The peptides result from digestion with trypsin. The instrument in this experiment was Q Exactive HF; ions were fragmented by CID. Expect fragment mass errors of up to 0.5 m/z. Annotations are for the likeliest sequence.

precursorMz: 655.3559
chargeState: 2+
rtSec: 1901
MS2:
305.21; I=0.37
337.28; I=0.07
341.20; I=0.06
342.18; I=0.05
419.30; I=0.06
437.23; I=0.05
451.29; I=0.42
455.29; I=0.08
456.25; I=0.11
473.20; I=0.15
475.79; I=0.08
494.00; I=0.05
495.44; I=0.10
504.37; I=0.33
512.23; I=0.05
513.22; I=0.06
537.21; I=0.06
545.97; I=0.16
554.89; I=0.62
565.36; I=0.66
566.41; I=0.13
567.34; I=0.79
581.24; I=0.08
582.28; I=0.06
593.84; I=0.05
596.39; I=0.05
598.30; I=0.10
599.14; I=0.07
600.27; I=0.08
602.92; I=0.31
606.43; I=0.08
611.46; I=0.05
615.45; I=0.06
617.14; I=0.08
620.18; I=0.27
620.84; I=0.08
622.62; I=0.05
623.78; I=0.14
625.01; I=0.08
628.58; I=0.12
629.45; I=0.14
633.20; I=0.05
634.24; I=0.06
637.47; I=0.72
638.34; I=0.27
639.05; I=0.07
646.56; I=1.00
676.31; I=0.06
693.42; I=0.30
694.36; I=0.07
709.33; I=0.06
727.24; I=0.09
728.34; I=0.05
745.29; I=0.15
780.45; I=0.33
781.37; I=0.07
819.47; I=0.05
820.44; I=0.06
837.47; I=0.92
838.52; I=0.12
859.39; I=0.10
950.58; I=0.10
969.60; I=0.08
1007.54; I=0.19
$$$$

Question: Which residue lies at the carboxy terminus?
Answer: Lysine, K.

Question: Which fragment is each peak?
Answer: 451.29 -> y1 | 565.36 -> y2 | 693.42 -> y3 | 780.45 -> y4 | 837.47 -> y5 | 419.30 -> y5^2 | 950.58 -> y6 | 475.79 -> y6^2 | 1007.54 -> y7 | 504.37 -> y7^2 | 554.89 -> y8^2 | 598.30 -> y9^2 | 473.20 -> b5 | 617.14 -> b7 | 745.29 -> b8 | 859.39 -> b9 | 676.31 -> y3-NH3 | 819.47 -> y5-H2O | 820.44 -> y5-NH3 | 495.44 -> y7-H2O^2 | 545.97 -> y8-H2O^2 | 455.29 -> b5-H2O | 456.25 -> b5-NH3 | 512.23 -> b6-H2O | 513.22 -> b6-NH3 | 600.27 -> b7-NH3 | 727.24 -> b8-H2O | 646.56 -> precursor-H2O^2 | 566.41 -> y2 M+1 | 694.36 -> y3 M+1 | 781.37 -> y4 M+1 | 838.52 -> y5 M+1

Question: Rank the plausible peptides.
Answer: NSTGLGSQNK(tmtpro) 99%

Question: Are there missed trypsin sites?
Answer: There are none.